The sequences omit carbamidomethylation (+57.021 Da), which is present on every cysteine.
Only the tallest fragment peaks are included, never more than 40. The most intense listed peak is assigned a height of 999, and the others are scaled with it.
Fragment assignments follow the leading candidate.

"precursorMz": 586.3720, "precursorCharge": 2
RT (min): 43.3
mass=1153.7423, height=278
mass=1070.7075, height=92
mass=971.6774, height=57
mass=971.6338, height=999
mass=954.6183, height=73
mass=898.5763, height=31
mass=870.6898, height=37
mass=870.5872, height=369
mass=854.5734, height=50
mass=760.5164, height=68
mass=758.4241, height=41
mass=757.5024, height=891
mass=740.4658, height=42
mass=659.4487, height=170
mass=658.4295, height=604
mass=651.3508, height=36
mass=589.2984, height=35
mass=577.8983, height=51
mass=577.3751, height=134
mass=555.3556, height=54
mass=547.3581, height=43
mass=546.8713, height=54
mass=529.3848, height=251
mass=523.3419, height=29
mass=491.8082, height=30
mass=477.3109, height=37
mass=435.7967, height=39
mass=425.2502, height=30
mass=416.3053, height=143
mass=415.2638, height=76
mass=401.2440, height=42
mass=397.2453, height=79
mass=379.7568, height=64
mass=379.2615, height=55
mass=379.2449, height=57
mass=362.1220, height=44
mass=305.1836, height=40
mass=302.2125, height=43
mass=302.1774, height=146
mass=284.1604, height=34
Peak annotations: y3 +IKR (416.3053) | y4 +L (529.3848) | y5 +E (658.4295) | y6 +V (757.5024) | y6^2 (379.2615) | y7 +I (870.5872) | y7^2 (435.7967) | y8 +T (971.6338) | y9 +V (1070.7075) | b3 +TVT (302.1774) | b4 +I (415.2638) | y6-NH3 (740.4658) | y8-NH3 (954.6183) | y8-H2O^2 (477.3109) | b3-H2O (284.1604) | b4-H2O (397.2453) | p-H2O^2 (577.3751)
Sequences that fit:
- TVTIVELIKR - 99%
Molecular formula: C53H98N14O15
Error: -3.5 ppm
Observed mass: 1170.729 Da
Order taken from the database: I8-R10

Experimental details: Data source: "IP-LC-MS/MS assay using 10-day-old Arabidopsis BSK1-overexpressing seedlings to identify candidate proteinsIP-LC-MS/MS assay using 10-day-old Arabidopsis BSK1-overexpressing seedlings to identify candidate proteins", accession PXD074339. Sample origin: Arabidopsis thaliana. The sample: material: seedlings; time: 10 days; extract: anti-GFP immunoprecipitation. enzyme=trypsin. For these measurements the instrument was timsTOF Pro and fragmentation was done by CID.